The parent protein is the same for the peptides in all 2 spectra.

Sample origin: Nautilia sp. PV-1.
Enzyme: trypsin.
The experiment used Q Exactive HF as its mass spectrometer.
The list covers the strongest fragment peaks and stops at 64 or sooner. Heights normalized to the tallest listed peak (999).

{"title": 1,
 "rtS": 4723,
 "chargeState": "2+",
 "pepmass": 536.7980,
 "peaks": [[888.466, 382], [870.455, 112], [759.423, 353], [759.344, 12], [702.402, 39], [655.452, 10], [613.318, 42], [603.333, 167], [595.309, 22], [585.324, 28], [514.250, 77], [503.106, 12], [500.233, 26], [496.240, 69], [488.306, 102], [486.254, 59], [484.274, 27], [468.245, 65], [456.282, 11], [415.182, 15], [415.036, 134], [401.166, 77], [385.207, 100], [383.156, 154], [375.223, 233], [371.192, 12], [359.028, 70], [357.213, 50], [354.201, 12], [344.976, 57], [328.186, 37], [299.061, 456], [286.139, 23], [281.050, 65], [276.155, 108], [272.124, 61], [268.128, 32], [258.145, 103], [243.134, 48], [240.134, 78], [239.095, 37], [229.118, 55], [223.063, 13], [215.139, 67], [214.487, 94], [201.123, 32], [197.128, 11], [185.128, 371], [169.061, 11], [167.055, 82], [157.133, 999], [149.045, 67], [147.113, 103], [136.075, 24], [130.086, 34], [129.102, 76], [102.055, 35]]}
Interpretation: ALEGVDIVEK
ID confidence: 0.99
Identified fragments: a2 at 157.133; y8 at 888.466; b2 at 185.128; y7 at 759.423; y3 at 375.223; y5 at 603.333; y8-H2O at 870.455; y2 at 276.155; y1 at 147.113; y2-H2O at 258.145; y4 at 488.306; GVDI internal at 385.207; EGVD internal at 401.166; y1-H2O at 129.102; LE-CO internal at 215.139; GVD internal at 272.124; DI internal at 229.118; y3-H2O at 357.213; LE internal at 243.134; y6 at 702.402; VDI internal at 328.186; E immonium at 102.055; y1-NH3 at 130.086; DI-CO internal at 201.123; EGV-H2O internal at 268.128; y5-H2O at 585.324; EGV internal at 286.139; b4 at 371.192

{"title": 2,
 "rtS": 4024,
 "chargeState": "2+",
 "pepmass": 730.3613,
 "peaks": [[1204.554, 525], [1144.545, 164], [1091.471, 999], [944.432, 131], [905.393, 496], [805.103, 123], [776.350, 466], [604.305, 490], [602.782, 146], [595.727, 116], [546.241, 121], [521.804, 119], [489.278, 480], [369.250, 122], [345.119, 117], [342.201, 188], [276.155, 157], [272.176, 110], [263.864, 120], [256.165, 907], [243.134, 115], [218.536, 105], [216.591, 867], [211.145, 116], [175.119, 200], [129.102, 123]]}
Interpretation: AAIIWEGDN[+0.9840]GEKR
ID confidence: 0.99
Identified fragments: y9 at 1091.471; b3 at 256.165; y10 at 1204.554; y8 at 905.393; y5 at 604.305; y4 at 489.278; y7 at 776.350; y1 at 175.119; y10^2 at 602.782; b4 at 369.250; y9^2 at 546.241

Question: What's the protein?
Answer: Acetyl-coenzyme A synthetase (acsA, B9L9V3, Nautilia profundicola).

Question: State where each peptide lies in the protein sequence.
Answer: AAIIWEGDNGEKR (91-103), ALEGVDIVEK (202-211).

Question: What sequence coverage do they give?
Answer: 4% coverage, from 23 of 651 residues.